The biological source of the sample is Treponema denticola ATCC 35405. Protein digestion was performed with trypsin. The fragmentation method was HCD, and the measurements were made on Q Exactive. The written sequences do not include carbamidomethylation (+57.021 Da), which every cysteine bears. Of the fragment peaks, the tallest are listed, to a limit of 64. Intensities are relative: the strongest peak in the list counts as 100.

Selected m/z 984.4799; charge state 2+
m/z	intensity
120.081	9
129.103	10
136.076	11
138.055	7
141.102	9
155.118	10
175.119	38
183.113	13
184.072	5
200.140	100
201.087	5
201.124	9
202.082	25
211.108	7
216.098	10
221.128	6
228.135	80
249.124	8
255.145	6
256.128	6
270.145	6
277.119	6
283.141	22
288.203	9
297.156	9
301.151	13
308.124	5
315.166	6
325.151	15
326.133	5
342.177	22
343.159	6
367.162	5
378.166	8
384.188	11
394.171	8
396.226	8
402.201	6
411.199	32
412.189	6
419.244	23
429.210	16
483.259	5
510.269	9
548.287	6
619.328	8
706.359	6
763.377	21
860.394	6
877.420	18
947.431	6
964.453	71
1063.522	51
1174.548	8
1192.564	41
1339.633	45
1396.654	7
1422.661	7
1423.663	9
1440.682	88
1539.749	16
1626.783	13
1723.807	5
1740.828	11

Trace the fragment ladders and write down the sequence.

The precursor ion (m/z 984.4799, charge 2+) has a neutral mass of 1966.945 Da.

y ions read from the C-terminal end; the starting point is water plus a proton (19.018):
y1 175.119: +156.101 = R
y2 288.203: +113.084 = L/I
y3 419.244: +131.041 = M
y4 548.287: +129.043 = E
y5 619.328: +71.041 = A
y6 706.359: +87.031 = S
y7 763.377: +57.018 = G
y8 877.420: +114.043 = N
y9 964.453: +87.033 = S
y10 1063.522: +99.069 = V
y11 1192.564: +129.042 = E
y12 1339.633: +147.069 = F
y13 1440.682: +101.049 = T
y14 1539.749: +99.067 = V
y15 1626.783: +87.034 = S
y16 1740.828: +114.045 = N
MH+ minus the last y ion: 227.12 = possibly A + R, or L/I + N, or Q + V (order not shown)

b series | from N-terminus | start H+ (1.007):
b2 228.135: +227.128 = possibly A + R, or L/I + N, or Q + V (order not shown)
b3 342.177: +114.042 = N
b4 429.210: +87.033 = S

These singly charged ions give only part of the sequence: <gap 227.128>NSVTFEVSNGSAEMLR. Read L as L or I.

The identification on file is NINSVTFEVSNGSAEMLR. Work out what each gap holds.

227.128 = NI (calculated 227.127)
The peptide's calculated mass is 1966.942 Da.

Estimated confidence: firm, 99%
What each peak is: y1 at 175.119; y2 at 288.203; y3 at 419.244; y4 at 548.287; y5 at 619.328; y6 at 706.359; y7 at 763.377; y8 at 877.420; y9 at 964.453; y10 at 1063.522; y11 at 1192.564; y12 at 1339.633; y13 at 1440.682; y14 at 1539.749; y15 at 1626.783; y16 at 1740.828; b2 at 228.135; b3 at 342.177; b4 at 429.210; y8-NH3 at 860.394; y9-NH3 at 947.431; y11-H2O at 1174.548; y13-H2O at 1422.661; y13-NH3 at 1423.663; y16-NH3 at 1723.807; b2-NH3 at 211.108; b3-NH3 at 325.151; b4-H2O at 411.199; b5-H2O at 510.269; a2 at 200.140; internal VT-H2O at 183.113; internal NS-H2O at 184.072; internal AE at 201.087; internal VT at 201.124; internal NS at 202.082; internal GSA at 216.098; internal TF-CO at 221.128; internal TF at 249.124; internal FE at 277.119; internal NSV-H2O at 283.141; internal INS-H2O at 297.156; internal NSV at 301.151; internal INS at 315.166; internal TFE at 378.166; internal NSVT at 402.201; imm. F at 120.081